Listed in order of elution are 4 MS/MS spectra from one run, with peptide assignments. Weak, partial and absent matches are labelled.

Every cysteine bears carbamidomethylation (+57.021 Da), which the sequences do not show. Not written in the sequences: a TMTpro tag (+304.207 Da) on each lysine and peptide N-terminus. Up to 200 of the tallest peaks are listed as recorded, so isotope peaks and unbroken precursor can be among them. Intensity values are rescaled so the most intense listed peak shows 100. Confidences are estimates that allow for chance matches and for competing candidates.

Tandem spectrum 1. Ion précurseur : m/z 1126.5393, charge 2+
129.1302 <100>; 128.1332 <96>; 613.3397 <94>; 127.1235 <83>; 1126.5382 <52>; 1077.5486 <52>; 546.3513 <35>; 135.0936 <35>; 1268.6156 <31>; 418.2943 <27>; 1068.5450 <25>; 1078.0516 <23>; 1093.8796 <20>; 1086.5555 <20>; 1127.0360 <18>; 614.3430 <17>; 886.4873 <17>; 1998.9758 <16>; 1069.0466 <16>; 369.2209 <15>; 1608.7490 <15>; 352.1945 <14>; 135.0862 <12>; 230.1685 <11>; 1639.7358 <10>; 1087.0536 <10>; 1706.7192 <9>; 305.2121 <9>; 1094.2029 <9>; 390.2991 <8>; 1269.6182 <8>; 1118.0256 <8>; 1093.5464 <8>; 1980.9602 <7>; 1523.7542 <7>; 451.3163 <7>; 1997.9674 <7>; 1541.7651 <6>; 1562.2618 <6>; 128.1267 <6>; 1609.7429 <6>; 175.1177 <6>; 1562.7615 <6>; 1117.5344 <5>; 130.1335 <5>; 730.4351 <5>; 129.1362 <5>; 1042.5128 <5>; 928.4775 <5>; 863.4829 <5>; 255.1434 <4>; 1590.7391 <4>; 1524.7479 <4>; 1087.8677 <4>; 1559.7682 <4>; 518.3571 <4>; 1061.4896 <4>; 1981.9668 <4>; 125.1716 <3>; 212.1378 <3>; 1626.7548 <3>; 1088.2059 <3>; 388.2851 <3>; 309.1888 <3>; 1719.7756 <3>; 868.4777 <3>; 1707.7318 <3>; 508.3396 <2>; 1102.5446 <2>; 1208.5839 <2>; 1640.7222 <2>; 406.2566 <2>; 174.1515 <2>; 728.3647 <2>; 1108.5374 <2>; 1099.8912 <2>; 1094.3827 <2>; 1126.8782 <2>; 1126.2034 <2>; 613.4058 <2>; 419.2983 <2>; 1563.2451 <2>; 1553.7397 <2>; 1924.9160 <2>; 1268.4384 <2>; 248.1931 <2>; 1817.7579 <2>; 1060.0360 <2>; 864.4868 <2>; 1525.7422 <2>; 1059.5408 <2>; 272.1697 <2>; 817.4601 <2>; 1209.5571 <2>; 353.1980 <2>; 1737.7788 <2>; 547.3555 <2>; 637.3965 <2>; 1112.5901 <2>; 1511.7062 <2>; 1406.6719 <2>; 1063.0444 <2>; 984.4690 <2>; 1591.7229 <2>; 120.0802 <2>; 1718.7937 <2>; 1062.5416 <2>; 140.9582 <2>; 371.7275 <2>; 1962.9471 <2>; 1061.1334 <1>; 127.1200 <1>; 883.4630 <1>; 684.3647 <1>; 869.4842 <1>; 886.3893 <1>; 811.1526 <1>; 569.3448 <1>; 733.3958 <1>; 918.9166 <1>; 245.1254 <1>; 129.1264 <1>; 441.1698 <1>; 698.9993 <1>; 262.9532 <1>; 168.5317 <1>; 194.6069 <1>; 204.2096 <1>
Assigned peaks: y1 +R 175.1177, y2 +P 272.1697, y3 +P 369.2209, y5 +PF 613.3397, y6 +D 728.3647, y8 +SL 928.4775, y9 +N 1042.5128, y11 +PE 1268.6156, y15 1706.7192, b1 +L 418.2943, b2 +Q 546.3513, b4 +PS 730.4351, b5 +S 817.4601, b6 +S[+79.9663] 984.4690, b12 1639.7358, y2-17 255.1434, y3-17 352.1945, y14-98 1511.7062, y15-98 1608.7490, y16-17 1817.7579, b6-98 886.4873, b8-98 1112.5901, b12-98 1541.7651, b13-18 1718.7937, b13-17 1719.7756, a1 390.2991, a2 518.3571, p-98^2 1077.5486, p-18^2 1117.5344, p^2 1126.5382, int PF 245.1254, imm(F) 120.0802, intact tag 305.2121, tag reporter 127.1200, tag reporter 127.1235, tag reporter 128.1267, tag reporter 128.1332, tag reporter 129.1264, tag reporter 129.1302, tag reporter 129.1362, tag reporter 130.1335, y3-17 13C 353.1980, b1 13C 419.2983, b2 13C 547.3555, y5 13C 614.3430, p-98^2 13C 1078.0516, p^2 13C 1127.0360, y11 13C 1269.6182, y15-98 13C 1609.7429, y15 13C 1707.7318
Assignment: LQPSSS[+79.9663]PENSLDPFPPR
Chance of being right: 0.98
Backbone bonds with an ion: 12 of 16 | Source protein: Ataxin-2-like protein (ATXN2L, Q8WWM7) | Taxon: Homo sapiens

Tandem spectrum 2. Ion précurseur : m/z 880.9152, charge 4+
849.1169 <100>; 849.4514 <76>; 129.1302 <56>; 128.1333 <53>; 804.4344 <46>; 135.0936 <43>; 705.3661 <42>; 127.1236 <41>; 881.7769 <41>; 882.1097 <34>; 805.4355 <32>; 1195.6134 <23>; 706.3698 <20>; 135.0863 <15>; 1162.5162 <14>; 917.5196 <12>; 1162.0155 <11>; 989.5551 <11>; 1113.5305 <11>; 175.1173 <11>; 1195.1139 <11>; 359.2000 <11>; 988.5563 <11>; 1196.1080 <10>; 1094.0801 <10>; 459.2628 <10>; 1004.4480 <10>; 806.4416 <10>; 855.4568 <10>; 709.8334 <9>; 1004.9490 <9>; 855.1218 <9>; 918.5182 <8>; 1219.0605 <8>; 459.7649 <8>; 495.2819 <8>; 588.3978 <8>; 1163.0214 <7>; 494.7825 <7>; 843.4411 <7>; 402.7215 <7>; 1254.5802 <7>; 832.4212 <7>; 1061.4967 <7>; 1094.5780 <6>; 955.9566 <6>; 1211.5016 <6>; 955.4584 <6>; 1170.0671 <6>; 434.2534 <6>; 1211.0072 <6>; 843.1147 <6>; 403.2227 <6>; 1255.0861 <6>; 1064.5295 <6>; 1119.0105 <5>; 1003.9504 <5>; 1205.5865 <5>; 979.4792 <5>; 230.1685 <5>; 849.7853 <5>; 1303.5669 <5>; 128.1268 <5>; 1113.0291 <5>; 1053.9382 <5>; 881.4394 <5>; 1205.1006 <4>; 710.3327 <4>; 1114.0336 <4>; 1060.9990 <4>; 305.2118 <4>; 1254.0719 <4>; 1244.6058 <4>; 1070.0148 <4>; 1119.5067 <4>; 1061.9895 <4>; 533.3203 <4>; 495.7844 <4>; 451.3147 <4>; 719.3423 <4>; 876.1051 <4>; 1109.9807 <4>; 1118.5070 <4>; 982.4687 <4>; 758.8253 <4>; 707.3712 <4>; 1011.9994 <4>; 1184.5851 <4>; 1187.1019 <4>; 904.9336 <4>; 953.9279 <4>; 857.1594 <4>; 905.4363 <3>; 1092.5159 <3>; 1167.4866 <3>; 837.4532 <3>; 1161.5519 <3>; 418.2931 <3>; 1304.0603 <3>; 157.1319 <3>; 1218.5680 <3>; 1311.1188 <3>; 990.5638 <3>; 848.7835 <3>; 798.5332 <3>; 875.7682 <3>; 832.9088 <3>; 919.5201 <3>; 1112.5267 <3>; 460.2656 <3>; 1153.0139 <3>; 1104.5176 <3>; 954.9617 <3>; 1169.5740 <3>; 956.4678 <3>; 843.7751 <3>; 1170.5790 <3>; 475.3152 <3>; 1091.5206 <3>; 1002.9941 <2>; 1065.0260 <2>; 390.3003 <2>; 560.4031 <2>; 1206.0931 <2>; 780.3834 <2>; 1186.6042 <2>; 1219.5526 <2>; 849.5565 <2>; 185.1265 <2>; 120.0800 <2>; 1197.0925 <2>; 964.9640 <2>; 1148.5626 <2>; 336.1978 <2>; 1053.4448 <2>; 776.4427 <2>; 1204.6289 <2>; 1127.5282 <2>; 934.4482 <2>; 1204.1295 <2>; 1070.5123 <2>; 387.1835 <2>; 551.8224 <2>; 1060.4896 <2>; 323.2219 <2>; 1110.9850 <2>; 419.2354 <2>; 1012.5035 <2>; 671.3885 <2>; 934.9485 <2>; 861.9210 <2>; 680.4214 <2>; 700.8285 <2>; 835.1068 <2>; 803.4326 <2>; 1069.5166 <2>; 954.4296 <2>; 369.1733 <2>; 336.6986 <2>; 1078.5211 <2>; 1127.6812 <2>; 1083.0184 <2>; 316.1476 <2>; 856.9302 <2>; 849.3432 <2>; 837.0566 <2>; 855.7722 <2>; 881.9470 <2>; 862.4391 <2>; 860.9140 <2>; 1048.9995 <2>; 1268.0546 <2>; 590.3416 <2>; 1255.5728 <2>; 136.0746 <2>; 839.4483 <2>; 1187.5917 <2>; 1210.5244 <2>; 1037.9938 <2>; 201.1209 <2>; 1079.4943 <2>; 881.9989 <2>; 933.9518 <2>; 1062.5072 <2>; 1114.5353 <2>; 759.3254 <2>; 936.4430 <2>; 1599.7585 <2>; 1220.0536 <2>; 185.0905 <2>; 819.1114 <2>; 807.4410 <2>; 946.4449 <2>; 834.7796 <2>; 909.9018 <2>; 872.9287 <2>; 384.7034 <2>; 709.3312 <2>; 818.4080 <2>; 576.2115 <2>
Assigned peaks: y1 +R 175.1173, y6 671.3885, y6^2 336.1978, b1 +E 434.2534, b2 +V 533.3203, b3 +G 590.3416, b4 +D 705.3661, b5 +V 804.4344, b6 +I 917.5196, b7 +A 988.5563, y8-98 837.4532, y8-98^2 419.2354, y12-18^2 709.3312, y17-18^2 909.9018, y19-98^2 1003.9504, y20-98^2 1060.4896, b19-18^2 1112.5267, b19-17^2 1113.0291, b22-98^2 1244.6058, a5 776.4427, int LSD 316.1476, int ALSD 387.1835, intact tag 305.2118, tag reporter 127.1236, tag reporter 128.1268, tag reporter 128.1333, tag reporter 129.1302, y6^2 13C 336.6986, b4 13C 706.3698, b4 13C2 707.3712, b5 13C 805.4355, b5 13C2 806.4416, b5 13C3 807.4410, b6 13C 918.5182, b6 13C2 919.5201, b7 13C 989.5551, b7 13C2 990.5638, y19-98^2 13C 1004.4480, y19-98^2 13C2 1004.9490, y20-98^2 13C 1060.9990, y20-98^2 13C2 1061.4967, y20-98^2 13C3 1061.9895, b19-17^2 13C 1113.5305, b19-17^2 13C2 1114.0336, b19-17^2 13C3 1114.5353
Assignment: EVGDVIALSDITS[+79.9663]SGAADRSQEPS[+79.9663]PVGSRR
Chance of being right: 0.30
Alternative assignments: EVGDVIALSDITSSGAADRS[+79.9663]QEPS[+79.9663]PVGSRR 0.25; EVGDVIALSDITSS[+79.9663]GAADRSQEPS[+79.9663]PVGSRR 0.20; EVGDVIALSDIT[+79.9663]SSGAADRSQEPS[+79.9663]PVGSRR 0.10
Same sequence; the site is what is uncertain.
Source protein: Protein Aster-A (GRAMD1A, Q96CP6) | Taxon: Homo sapiens

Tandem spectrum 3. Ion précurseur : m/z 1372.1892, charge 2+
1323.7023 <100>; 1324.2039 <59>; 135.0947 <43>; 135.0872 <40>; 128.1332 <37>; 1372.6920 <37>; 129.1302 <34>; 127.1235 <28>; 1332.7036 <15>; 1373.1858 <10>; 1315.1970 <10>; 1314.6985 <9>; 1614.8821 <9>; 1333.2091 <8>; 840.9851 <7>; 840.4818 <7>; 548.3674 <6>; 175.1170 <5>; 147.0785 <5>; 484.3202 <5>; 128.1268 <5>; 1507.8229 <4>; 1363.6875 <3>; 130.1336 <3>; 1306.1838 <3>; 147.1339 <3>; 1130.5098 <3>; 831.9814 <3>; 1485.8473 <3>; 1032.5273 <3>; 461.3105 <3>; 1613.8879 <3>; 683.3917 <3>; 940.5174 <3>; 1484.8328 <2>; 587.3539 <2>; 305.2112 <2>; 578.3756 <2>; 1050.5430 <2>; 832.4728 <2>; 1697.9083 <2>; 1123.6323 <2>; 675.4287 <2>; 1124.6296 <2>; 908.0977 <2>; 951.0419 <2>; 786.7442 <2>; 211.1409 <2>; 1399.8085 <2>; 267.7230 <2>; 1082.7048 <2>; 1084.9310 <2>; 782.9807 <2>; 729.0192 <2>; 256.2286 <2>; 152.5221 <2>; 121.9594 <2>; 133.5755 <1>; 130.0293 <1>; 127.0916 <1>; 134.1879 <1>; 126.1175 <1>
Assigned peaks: y1 +R 175.1170, y4 +PVI 484.3202, y11 1123.6323, y14 +TLF 1484.8328, y15 +E 1613.8879, b1 +R 461.3105, b8 1130.5098, y13-18^2 683.3917, b3-98 587.3539, b8-98 1032.5273, p-17^2 1363.6875, intact tag 305.2112, tag reporter 126.1175, tag reporter 127.1235, tag reporter 128.1268, tag reporter 128.1332, tag reporter 129.1302, tag reporter 130.1336, y11 13C 1124.6296, y14 13C 1485.8473
Assignment: RGS[+79.9663]SGSVDETLFALPAASEPVIR
Chance of being right: 0.50
Alternative assignments: RGSSGS[+79.9663]VDETLFALPAASEPVIR 0.20; RGSS[+79.9663]GSVDETLFALPAASEPVIR 0.15
Same sequence; the site is what is uncertain.
Source protein: Reticulon-4 (RTN4, Q9NQC3) | Taxon: Homo sapiens

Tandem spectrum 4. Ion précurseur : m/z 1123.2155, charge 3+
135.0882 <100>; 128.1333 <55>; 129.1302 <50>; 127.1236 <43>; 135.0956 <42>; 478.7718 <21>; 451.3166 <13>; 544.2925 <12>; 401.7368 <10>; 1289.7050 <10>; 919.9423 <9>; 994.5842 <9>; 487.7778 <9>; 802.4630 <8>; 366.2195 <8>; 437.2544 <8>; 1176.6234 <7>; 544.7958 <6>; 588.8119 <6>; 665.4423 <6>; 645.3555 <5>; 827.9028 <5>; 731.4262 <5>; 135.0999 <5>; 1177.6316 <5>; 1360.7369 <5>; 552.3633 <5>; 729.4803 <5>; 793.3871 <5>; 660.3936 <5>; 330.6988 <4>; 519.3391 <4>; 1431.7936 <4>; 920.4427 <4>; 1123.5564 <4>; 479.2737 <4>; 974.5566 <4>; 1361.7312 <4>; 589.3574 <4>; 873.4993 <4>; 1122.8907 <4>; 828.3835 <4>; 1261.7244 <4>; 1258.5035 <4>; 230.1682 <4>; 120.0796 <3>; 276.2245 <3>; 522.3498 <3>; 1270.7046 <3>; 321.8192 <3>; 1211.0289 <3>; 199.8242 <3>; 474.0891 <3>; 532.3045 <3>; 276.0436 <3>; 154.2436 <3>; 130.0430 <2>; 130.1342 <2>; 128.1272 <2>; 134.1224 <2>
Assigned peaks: y1 +K 451.3166, y2 +T 552.3633, y3 +L 665.4423, y6 +PTM 994.5842, y11^2 793.3871, b4 589.3574, b5 +A 660.3936, b6 +A 731.4262, b7 +A 802.4630, b8 +A 873.4993, b9 +T 974.5566, b11 +MA 1176.6234, b12 +L 1289.7050, b13 +A 1360.7369, b14 +A 1431.7936, y7-98^2 532.3045, y9-98^2 645.3555, y12-98^2 827.9028, y14-98^2 919.9423, tag reporter 127.1236, tag reporter 128.1272, tag reporter 128.1333, tag reporter 129.1302, tag reporter 130.1342, y14-98^2 13C 920.4427, b11 13C 1177.6316, b13 13C 1361.7312
Assignment: AAAAAAAATMALAAPSS[+79.9663]PTPES[+79.9663]PTMLTK
Chance of being right: 0.75
Alternative assignments: AAAAAAAATMALAAPS[+79.9663]SPTPES[+79.9663]PTMLTK 0.10; AAAAAAAATMALAAPSS[+79.9663]PT[+79.9663]PESPTMLTK 0.05
Same sequence; the site is what is uncertain.
Source protein: Inner centromere protein (INCENP, Q9NQS7) | Taxon: Homo sapiens

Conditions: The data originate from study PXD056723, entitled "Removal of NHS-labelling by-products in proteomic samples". Species listed for the study: Homo sapiens and Bos taurus. Experimental condition: strain: Expi293; material: cell line tryptic peptides; treatment: pooled quench conditions; extract: phosphopeptide enriched (Zr IMAC); pooled channels: Tris, hydroxylamine, methylamine quench. Enzymatic digestion was performed using trypsin. How were the spectra acquired? On Orbitrap Ascend, using HCD.